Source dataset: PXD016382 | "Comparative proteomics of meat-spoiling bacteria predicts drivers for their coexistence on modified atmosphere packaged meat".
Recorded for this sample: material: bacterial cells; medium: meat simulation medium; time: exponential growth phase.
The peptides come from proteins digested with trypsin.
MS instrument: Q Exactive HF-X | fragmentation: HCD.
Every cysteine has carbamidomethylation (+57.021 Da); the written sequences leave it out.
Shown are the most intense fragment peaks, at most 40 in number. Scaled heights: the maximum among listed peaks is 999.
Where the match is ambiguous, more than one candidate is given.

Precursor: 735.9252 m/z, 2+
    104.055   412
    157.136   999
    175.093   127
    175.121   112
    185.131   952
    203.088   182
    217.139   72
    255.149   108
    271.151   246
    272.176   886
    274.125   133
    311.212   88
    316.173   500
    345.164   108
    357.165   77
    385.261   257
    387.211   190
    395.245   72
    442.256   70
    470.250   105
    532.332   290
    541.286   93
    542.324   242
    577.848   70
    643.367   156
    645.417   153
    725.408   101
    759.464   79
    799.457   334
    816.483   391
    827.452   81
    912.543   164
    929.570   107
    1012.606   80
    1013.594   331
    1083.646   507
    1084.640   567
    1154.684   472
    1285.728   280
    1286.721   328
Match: no peptide assigned